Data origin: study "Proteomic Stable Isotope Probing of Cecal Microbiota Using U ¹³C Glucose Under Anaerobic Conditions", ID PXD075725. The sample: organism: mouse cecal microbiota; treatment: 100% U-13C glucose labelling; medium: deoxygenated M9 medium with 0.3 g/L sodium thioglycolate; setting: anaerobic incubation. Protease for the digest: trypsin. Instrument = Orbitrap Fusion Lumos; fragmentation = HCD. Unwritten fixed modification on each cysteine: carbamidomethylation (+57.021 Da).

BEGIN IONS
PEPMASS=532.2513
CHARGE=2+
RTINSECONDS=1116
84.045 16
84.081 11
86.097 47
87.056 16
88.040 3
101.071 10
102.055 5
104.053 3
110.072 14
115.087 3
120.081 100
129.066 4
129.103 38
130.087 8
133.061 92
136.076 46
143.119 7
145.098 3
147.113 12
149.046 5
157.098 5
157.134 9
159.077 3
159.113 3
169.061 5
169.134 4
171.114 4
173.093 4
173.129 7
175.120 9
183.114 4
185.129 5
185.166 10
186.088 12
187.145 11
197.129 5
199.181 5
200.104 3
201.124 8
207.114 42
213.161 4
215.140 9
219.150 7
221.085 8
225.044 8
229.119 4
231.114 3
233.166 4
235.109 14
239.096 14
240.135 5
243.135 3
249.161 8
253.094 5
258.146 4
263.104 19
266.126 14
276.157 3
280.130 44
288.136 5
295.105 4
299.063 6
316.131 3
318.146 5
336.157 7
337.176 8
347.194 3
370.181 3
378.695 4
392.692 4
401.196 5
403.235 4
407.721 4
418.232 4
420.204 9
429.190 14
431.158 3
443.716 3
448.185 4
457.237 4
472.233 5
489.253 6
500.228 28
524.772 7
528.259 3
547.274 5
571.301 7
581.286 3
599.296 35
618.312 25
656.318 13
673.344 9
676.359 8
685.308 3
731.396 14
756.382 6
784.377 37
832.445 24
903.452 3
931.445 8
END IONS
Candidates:
1. AGHYAVGQFN: almost certain, 99%
Calculated monoisotopic mass: 1062.4883 Da
Precursor mass error: -0.2 ppm
Matched intensity: 59%
Bonds covered: 8 of 9
Measured neutral mass: 1062.488 Da
Identified fragments:
* 120.081 = F immonium
* 133.061 = y1
* 136.076 = Y immonium
* 280.130 = y2
* 207.114 = int YA-CO
* 129.103 = int VG-CO
* 784.377 = b8
* 599.296 = b6
* 500.228 = b5
* 263.104 = y2-NH3
* 87.056 = N immonium
* 84.045 = Q-NH3 immonium
* 110.072 = H immonium
* 235.109 = int YA
* 429.190 = b4
* 266.126 = b3
* 656.318 = b7
* 186.088 = int GQ
* 101.071 = a2
* 931.445 = b9
* 143.119 = int AV-CO
* 571.301 = a6
* 756.382 = a8
* 157.098 = int VG
* 401.196 = a4
* 472.233 = a5
* 129.066 = b2
* 392.692 = b8++
* 171.114 = int AV
* 448.185 = y4-NH3
* 581.286 = b6-H2O
* 903.452 = a9